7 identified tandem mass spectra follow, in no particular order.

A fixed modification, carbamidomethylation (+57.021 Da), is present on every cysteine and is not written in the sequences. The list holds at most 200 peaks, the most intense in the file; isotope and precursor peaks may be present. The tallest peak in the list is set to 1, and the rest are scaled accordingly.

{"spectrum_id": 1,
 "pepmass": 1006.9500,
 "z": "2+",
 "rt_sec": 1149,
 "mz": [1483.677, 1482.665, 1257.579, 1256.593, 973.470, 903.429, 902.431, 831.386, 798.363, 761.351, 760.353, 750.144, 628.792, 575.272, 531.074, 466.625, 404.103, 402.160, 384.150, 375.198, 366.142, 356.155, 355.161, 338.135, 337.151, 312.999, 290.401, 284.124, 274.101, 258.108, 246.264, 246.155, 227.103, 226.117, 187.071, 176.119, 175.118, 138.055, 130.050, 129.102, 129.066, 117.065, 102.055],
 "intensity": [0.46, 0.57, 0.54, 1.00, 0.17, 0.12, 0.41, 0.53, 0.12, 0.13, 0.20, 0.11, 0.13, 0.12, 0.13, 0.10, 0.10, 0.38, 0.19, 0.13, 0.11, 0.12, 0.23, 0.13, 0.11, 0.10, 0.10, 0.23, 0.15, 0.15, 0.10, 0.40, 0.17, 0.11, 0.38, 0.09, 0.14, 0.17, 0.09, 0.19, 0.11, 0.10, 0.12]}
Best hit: GASGEQPEPGEAAAGGAAEEAR with an M+1 precursor
Estimated confidence: 90%
Annotated peaks: 1256.593 y14, 1482.665 y16, 831.386 y9, 1483.677 y16 isotope, 902.431 y10, 246.155 y2, 402.160 b5, 187.071 int(GE), 284.124 int(EPG), 355.161 int(EQP), 760.353 y8, 384.150 b5-H2O, 973.470 y11, 227.103 int(PE), 258.108 int(EQ), 274.101 int(SGE), 175.118 y1, 628.792 y14²⁺, 761.351 y8 isotope, 375.198 y3, 102.055 imm E, 903.429 y10 isotope, 575.272 y5, 129.066 b2, 226.117 int(QP), 337.151 int(EQP-H2O)

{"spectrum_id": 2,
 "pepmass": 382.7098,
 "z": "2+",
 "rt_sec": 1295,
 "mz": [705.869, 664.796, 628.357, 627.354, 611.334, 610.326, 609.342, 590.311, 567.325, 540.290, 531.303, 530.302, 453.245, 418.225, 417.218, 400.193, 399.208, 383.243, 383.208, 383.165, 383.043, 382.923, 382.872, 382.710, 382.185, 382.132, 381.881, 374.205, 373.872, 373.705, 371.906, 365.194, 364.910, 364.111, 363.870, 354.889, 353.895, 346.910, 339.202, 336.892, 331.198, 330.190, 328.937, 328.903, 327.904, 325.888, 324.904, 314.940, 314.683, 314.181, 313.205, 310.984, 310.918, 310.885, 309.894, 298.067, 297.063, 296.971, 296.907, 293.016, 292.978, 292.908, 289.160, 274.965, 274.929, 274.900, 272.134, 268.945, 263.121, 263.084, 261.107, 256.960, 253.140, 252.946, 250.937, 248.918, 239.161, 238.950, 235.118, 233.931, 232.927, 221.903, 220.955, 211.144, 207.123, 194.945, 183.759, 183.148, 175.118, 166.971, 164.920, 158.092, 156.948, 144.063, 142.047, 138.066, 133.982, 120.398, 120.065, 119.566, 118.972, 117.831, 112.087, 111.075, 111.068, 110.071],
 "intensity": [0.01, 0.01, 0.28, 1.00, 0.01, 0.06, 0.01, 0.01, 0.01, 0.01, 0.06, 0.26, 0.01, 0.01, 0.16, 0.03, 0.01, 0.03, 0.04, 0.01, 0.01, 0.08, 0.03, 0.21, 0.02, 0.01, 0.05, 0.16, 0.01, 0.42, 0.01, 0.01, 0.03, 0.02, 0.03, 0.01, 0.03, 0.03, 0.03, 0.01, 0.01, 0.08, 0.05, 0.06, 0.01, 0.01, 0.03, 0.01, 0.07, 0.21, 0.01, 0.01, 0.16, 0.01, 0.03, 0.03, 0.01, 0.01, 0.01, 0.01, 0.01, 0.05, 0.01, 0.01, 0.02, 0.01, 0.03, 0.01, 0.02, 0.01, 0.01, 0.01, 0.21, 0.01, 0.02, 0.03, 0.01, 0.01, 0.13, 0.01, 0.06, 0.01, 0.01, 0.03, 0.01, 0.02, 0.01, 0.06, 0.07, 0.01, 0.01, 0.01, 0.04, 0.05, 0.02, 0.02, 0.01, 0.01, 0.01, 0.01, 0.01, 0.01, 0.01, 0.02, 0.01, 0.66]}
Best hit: HPLQNR
Estimated confidence: 99%
Annotated peaks: 627.354 y5, 110.071 imm H, 373.705 precursor-H2O²⁺, 628.357 y5 isotope, 530.302 y4, 314.181 y5²⁺, 382.710 precursor²⁺, 374.205 precursor-H2O²⁺ isotope, 417.218 y3, 235.118 b2, 330.190 b3-H2O, 314.683 y5²⁺ isotope, 175.118 y1, 183.148 int(PL-CO), 531.303 y4 isotope, 610.326 y5-NH3, 400.193 y3-NH3, 339.202 int(PLQ), 211.144 int(PL), 272.134 y2-NH3, 111.075 imm H isotope, 289.160 y2, 611.334 y5-NH3 isotope, 453.245 int(PLQN), 399.208 y3-H2O, 158.092 y1-NH3, 418.225 y3 isotope, 112.087 imm R-NH3, 207.123 a2

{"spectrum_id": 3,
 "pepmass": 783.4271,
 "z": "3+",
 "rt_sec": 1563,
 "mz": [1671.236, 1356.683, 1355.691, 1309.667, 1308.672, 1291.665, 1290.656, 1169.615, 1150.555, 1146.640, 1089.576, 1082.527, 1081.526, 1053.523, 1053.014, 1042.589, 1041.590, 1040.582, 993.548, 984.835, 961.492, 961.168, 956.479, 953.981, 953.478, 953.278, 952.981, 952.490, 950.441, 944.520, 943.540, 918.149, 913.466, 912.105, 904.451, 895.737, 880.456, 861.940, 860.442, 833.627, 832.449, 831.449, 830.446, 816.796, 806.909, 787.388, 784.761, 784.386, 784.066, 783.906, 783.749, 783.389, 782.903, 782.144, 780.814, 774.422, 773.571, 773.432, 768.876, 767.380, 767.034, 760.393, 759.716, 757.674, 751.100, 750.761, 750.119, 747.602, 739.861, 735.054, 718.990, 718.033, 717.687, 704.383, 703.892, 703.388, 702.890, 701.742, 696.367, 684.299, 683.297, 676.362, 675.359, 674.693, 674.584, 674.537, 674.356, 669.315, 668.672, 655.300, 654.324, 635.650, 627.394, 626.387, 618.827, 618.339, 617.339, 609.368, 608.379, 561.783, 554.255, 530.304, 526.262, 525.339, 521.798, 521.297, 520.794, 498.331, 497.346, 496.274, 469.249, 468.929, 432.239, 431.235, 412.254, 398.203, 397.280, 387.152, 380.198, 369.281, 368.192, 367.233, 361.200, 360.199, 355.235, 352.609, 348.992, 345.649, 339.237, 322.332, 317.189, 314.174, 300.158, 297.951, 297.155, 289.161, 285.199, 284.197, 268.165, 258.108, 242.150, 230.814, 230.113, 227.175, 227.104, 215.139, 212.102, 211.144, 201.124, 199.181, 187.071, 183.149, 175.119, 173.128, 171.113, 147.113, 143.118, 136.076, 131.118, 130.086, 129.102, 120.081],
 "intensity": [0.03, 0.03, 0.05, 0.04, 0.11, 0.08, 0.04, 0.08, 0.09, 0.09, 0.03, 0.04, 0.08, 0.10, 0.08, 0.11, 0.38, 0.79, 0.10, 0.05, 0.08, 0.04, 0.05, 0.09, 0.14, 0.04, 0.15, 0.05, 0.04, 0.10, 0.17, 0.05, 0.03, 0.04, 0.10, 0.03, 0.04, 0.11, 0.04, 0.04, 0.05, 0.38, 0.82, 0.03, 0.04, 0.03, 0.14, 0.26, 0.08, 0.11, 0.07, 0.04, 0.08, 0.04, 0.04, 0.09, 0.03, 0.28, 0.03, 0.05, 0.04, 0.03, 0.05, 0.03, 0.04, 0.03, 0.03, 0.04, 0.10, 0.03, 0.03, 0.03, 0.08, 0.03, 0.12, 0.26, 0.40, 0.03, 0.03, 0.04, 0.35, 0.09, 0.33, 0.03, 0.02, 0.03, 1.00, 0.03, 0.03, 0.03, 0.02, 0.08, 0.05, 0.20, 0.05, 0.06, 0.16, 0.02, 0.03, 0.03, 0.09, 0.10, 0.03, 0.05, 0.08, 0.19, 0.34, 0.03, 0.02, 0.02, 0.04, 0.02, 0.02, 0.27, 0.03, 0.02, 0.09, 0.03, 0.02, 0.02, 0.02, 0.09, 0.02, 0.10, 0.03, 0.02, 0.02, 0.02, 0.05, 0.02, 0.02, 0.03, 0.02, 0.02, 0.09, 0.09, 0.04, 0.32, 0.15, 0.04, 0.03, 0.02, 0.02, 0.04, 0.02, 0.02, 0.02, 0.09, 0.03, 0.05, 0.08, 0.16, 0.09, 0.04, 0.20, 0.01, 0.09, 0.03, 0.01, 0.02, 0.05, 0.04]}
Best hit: AVLLQTPAQAGEEPLGVGSVAAGGR
Estimated confidence: 99%
Annotated peaks: 674.356 y8, 830.446 y10, 1040.582 y12, 1041.590 y12 isotope, 831.449 y10 isotope, 520.794 y12²⁺, 284.197 b3, 773.432 y9, 431.235 y5, 171.113 b2, 626.387 b6, 521.297 y12²⁺ isotope, 617.339 y7, 183.149 int(PL-CO), 268.165 int(PLG), 1042.589 y12 2nd isotope, 861.940 y19²⁺, 1308.672 b13, 360.199 y4, 530.304 y6, 211.144 int(PL), 297.155 int(PAQ), 289.161 y3, 554.255 int(PAQAGE), 175.119 y1, 143.118 a2, 397.280 b4, 367.233 int(PLGV), 1169.615 y13, 521.798 y12²⁺ 2nd isotope, 187.071 int(GE), 618.339 y7 isotope, 199.181 int(LL-CO), 525.339 b5, 1355.691 y15, 832.449 y10 2nd isotope, 627.394 b6 isotope, 1309.667 b13 isotope, 1290.656 b13-H2O, 227.175 int(LL), 285.199 b3 isotope, 258.108 int(AGE), 1089.576 y23²⁺, 1356.683 y15 isotope, 608.379 b6-H2O, 242.150 int(LQ), 355.235 int(LLQ), 387.152 int(AGEE), 398.203 int(QTPA), 497.346 a5, 432.239 y5 isotope, 368.192 int(PAQA), 230.113 int(QT), 212.102 int(QT-H2O), 361.200 y4 isotope, 227.104 int(EP)

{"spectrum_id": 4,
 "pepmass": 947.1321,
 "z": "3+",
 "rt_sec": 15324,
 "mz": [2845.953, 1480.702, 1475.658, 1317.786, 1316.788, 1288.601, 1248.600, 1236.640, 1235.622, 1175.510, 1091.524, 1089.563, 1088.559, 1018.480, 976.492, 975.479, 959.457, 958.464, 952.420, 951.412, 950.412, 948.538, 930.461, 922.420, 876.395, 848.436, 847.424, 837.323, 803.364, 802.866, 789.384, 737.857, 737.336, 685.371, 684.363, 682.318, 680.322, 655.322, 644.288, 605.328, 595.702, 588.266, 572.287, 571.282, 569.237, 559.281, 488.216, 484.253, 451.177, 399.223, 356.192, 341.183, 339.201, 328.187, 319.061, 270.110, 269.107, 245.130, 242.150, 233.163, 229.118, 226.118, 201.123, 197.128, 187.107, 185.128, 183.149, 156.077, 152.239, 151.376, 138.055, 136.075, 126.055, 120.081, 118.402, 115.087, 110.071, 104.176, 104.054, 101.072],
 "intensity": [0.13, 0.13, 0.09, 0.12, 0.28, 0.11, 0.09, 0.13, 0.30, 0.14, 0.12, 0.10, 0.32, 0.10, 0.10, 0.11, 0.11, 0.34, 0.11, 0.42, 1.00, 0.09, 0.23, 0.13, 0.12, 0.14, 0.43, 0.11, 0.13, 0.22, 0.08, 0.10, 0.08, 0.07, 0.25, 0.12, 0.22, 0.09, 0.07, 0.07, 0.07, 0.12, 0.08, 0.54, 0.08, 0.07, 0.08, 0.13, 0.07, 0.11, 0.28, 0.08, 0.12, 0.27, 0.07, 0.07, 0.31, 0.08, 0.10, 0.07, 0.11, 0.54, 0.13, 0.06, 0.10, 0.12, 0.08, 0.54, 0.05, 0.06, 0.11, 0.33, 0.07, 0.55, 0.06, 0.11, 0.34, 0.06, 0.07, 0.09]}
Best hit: MHPNNENLPQLANMFLQYLSQSLH
Estimated confidence: 90%
Annotated peaks: 950.412 b8, 120.081 imm F, 571.282 y5, 226.118 int(PQ), 156.077 y1, 847.424 y7, 951.412 b8 isotope, 110.071 imm H, 958.464 y8-NH3, 136.075 imm Y, 1088.559 y9, 269.107 b2, 1235.622 y10, 356.192 y3, 684.363 y6, 680.322 b12²⁺, 802.866 b14²⁺, 1175.510 b10, 201.123 int(LS), 1480.702 y12, 922.420 a8, 803.364 b14²⁺ isotope, 484.253 y4, 339.201 int(LPQ), 876.395 b15²⁺, 185.128 int(LA), 588.266 b10²⁺, 975.479 y8, 1288.601 b11, 952.420 b8 2nd isotope, 837.323 b7, 242.150 int(QL), 1089.563 y9 isotope, 101.072 imm Q, 655.322 int(PQLANM), 737.336 b13²⁺, 572.287 y5 isotope, 685.371 y6 isotope, 270.110 b2 isotope, 104.054 imm M

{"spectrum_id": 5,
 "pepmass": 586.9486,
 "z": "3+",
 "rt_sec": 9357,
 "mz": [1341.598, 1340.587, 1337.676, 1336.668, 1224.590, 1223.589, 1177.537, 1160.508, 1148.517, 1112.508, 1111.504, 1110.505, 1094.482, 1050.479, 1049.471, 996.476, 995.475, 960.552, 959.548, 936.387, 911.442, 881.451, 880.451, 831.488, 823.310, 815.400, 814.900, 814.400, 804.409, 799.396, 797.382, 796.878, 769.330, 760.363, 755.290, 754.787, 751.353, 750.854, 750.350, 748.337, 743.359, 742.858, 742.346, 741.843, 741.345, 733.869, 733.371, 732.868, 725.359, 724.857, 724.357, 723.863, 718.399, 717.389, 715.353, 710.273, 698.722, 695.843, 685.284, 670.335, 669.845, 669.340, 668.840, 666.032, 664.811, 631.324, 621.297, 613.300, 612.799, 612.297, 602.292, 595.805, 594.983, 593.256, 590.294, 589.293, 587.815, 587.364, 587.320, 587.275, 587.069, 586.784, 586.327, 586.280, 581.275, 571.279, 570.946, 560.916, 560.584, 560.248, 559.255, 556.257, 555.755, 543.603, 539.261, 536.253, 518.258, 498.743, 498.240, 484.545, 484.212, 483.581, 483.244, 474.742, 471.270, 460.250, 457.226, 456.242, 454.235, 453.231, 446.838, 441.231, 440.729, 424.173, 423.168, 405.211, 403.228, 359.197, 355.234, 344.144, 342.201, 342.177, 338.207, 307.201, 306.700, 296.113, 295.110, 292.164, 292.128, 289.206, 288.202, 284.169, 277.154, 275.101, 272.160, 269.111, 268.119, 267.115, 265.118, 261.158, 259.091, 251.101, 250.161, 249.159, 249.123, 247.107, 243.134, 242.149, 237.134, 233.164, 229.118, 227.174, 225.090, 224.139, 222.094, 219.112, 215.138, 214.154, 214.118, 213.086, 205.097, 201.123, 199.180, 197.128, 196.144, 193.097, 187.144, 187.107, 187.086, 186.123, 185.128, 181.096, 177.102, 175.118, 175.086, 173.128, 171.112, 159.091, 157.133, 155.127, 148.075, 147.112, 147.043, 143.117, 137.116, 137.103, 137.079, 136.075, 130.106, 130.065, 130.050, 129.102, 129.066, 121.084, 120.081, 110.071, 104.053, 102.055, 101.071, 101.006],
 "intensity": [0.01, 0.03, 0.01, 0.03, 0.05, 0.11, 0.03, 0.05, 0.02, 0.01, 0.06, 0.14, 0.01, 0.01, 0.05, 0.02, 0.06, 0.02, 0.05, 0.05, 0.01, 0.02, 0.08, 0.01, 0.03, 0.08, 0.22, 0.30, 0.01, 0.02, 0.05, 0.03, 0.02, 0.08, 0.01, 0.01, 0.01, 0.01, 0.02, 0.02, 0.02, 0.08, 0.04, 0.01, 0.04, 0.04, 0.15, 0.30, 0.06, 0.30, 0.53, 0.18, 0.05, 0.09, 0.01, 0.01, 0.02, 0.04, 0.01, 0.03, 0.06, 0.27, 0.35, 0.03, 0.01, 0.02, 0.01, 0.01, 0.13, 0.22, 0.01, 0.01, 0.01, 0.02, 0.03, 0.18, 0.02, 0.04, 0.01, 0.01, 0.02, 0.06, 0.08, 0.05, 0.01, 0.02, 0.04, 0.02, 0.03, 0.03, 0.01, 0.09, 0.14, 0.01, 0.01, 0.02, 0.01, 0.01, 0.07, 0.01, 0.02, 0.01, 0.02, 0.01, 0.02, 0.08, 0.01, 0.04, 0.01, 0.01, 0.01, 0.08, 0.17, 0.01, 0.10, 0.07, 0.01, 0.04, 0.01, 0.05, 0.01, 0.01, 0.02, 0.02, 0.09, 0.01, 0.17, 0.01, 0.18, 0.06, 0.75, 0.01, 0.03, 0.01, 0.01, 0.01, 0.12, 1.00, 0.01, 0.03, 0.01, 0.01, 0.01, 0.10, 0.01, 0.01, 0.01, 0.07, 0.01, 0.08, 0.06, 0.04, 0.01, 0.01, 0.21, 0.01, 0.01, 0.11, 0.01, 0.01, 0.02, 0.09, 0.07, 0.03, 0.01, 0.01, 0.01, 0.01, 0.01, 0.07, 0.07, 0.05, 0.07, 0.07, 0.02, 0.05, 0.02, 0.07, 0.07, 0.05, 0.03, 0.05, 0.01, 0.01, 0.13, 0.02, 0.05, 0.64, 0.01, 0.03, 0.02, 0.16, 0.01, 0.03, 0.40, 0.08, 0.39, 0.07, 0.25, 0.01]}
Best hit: MYQLLDDYKEGDLR
Estimated confidence: 99%
Annotated peaks: 267.115 a2, 288.202 y2, 136.075 imm Y, 724.357 y12-NH3²⁺, 104.053 imm M, 668.840 y11²⁺, 814.400 y13²⁺, 724.857 y12-NH3²⁺ isotope, 732.868 y12²⁺, 669.340 y11²⁺ isotope, 101.071 imm Q, 612.297 y10²⁺, 814.900 y13²⁺ isotope, 292.128 int(YQ), 723.863 y12-H2O²⁺, 589.293 y5, 295.110 b2, 440.729 y7²⁺, 733.371 y12²⁺ isotope, 1110.505 y9, 555.755 y9²⁺, 612.799 y10²⁺ isotope, 268.119 a2 isotope, 214.154 int(QL-CO), 1223.589 y10, 423.168 b3, 201.123 int(LD-CO), 556.257 y9²⁺ isotope, 717.389 y6, 815.400 y13²⁺ 2nd isotope, 441.231 y7²⁺ isotope, 460.250 y4, 880.451 y7, 498.240 y8²⁺, 102.055 imm E, 242.149 int(QL), 175.118 y1, 405.211 int(YQL), 199.180 int(LL-CO), 289.206 y2 isotope, 725.359 y12-NH3²⁺ 2nd isotope, 669.845 y11²⁺ 2nd isotope, 1111.504 y9 isotope, 995.475 y8, 229.118 int(LD), 344.144 int(LDD), 1224.590 y10 isotope, 137.079 imm Y isotope, 718.399 y6 isotope, 733.869 y12²⁺ 2nd isotope, 359.197 y6²⁺, 227.174 int(LL), 1336.668 y11, 590.294 y5 isotope, 536.253 b4, 631.324 b5-H2O, 996.476 y8 isotope, 881.451 y7 isotope, 342.201 int(LLD), 498.743 y8²⁺ isotope, 1112.508 y9 2nd isotope, 613.300 y10²⁺ 2nd isotope, 355.234 int(QLL), 292.164 int(YK), 457.226 int(LLDD), 1337.676 y11 isotope, 296.113 b2 isotope, 581.275 precursor-NH3³⁺, 424.173 b3 isotope, 403.228 y3

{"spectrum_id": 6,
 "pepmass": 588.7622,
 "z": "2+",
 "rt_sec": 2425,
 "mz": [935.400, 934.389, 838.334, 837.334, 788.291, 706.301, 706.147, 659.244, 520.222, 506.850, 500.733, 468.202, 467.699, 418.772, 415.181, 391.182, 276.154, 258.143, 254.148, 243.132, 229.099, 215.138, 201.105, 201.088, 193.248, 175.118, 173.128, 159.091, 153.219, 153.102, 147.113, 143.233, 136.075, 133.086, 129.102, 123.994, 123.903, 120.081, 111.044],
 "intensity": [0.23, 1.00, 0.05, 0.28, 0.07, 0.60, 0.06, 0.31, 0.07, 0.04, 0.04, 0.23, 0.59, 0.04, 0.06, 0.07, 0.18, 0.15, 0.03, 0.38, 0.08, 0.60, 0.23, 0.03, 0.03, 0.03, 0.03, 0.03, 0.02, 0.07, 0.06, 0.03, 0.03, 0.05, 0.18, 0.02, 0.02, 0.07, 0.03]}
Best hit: IEPMWEDEK
Estimated confidence: 99%
Annotated peaks: 934.389 y7, 706.301 y5, 215.138 a2, 467.699 y7²⁺, 243.132 b2, 659.244 int(PMWED), 837.334 y6, 468.202 y7²⁺ isotope, 935.400 y7 isotope, 201.105 int(PM-CO), 129.102 y1-H2O, 276.154 y2, 258.143 y2-H2O, 229.099 int(PM), 391.182 y3, 520.222 y4, 788.291 int(PMWEDE), 147.113 y1, 415.181 int(PMW), 838.334 y6 isotope, 159.091 imm W

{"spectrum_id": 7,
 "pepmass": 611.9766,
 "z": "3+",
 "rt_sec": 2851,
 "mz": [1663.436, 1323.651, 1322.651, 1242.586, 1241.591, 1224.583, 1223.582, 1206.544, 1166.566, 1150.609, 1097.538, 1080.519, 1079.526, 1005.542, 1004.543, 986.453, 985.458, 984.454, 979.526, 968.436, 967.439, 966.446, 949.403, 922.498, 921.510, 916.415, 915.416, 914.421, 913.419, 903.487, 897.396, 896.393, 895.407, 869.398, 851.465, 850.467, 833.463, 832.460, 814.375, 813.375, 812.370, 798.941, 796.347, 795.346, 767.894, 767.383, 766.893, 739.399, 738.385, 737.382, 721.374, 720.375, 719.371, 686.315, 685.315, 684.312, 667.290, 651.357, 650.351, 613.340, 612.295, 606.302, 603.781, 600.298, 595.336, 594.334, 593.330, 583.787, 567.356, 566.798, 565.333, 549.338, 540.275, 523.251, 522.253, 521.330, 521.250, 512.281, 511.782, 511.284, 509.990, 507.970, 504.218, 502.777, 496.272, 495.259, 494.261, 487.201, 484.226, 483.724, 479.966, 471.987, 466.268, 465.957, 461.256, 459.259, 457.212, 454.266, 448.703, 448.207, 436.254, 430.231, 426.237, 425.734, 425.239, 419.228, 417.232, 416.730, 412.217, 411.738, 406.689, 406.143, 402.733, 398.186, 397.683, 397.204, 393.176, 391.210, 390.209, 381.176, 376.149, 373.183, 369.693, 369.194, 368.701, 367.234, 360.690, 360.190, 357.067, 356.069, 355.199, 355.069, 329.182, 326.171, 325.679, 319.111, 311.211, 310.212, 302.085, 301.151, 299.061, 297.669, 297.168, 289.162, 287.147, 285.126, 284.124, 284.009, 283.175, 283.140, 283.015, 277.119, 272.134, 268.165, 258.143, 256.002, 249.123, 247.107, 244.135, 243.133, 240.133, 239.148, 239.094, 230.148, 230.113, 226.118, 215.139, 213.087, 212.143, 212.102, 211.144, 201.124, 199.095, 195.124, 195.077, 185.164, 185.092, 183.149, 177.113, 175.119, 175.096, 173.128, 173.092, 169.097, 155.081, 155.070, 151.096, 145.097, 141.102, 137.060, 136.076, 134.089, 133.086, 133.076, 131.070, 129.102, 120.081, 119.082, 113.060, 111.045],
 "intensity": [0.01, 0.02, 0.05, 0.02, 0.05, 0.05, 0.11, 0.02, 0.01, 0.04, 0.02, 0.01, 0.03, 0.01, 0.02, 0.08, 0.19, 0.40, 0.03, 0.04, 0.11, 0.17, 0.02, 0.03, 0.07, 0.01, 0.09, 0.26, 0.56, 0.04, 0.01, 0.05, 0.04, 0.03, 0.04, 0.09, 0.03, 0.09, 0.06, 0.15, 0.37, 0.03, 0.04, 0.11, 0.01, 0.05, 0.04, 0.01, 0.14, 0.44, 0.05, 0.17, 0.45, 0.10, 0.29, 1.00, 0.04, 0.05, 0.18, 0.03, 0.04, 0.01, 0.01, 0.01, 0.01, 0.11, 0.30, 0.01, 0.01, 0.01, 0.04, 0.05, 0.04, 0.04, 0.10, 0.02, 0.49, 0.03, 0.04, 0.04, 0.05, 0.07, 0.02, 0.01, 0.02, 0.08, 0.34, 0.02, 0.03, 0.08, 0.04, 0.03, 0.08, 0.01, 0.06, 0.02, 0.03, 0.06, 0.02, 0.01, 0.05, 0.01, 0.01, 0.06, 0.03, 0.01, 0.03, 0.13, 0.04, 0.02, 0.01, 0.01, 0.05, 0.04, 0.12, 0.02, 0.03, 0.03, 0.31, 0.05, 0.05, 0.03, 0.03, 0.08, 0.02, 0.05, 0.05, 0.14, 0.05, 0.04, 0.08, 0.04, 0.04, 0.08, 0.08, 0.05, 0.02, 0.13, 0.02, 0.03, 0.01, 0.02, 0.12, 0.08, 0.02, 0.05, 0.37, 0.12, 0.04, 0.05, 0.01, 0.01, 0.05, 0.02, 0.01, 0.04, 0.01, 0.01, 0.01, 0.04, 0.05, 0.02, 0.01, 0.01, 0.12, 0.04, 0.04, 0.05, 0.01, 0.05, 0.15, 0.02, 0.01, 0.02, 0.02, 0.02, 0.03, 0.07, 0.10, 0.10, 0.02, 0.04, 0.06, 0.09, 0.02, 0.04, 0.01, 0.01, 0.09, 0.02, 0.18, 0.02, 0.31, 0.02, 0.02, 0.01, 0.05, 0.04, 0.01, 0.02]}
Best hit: PADPLVGSIATQYMTNR
Estimated confidence: 99%
Annotated peaks: 684.312 y5, 913.419 y7, 521.250 y4, 719.371 b8-H2O, 737.382 b8, 984.454 y8, 812.370 y6, 284.124 b3, 494.261 b5, 390.209 y3, 593.330 b6, 685.315 y5 isotope, 914.421 y7 isotope, 985.458 y8 isotope, 136.076 imm Y, 650.351 b7, 966.446 y8-H2O, 720.375 b8-H2O isotope, 813.375 y6 isotope, 211.144 int(PL), 738.385 b8 isotope, 310.212 int(PLV), 230.113 int(TQ), 397.683 y6-H2O²⁺, 795.346 y6-NH3, 1223.582 y11-H2O, 594.334 b6 isotope, 522.253 y4 isotope, 175.119 y1, 686.315 y5 2nd isotope, 850.467 b9, 169.097 b2, 141.102 a2, 832.460 b9-H2O, 483.724 y8-H2O²⁺, 326.171 int(DPL), 466.268 a5, 495.259 b5 isotope, 289.162 y2, 986.453 y8 2nd isotope, 921.510 b10, 183.149 int(PL-CO), 814.375 y6 2nd isotope, 173.092 int(AT), 454.266 int(PLVGS), 651.357 b7 isotope, 213.087 int(DP), 1241.591 y11, 896.393 y7-NH3, 367.234 int(PLVG), 272.134 y2-NH3, 1322.651 y12-H2O, 767.383 y14-NH3²⁺, 721.374 b8-H2O 2nd isotope, 285.126 b3 isotope, 283.140 int(ATQ-H2O), 212.102 int(TQ-H2O), 1224.583 y11-H2O isotope, 240.133 int(GSI-H2O), 381.176 b4, 173.128 int(SI-CO), 565.333 a6, 667.290 y5-NH3, 796.347 y6-NH3 isotope, 903.487 b10-H2O, 766.893 y14-H2O²⁺, 895.407 y7-H2O, 1150.609 b12, 329.182 int(GSIA), 398.186 y6-H2O²⁺ isotope, 851.465 b9 isotope, 457.212 y7²⁺, 1079.526 y9-H2O, 391.210 y3 isotope, 484.226 y8-H2O²⁺ isotope, 833.463 b9-H2O isotope, 393.176 int(TQY), 301.151 int(ATQ), 425.239 int(DPLV), 185.092 int(DP-CO), 373.183 y3-NH3, 504.218 y4-NH3, 201.124 int(SI), 1097.538 y9, 1004.543 b11-H2O, 155.081 int(AT-H2O), 1323.651 y12-H2O isotope, 1242.586 y11 isotope, 448.703 y7-NH3²⁺, 448.207 y7-H2O²⁺, 1166.566 y10-H2O, 406.689 y6²⁺, 1005.542 b11-H2O isotope, 258.143 int(GSI), 897.396 y7-NH3 isotope, 583.787 y10-H2O²⁺, 595.336 b6 2nd isotope, 606.302 precursor-NH3³⁺, 145.097 int(AT-CO)

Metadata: The sample was sourced from Homo sapiens. The spectra were recorded with HCD fragmentation.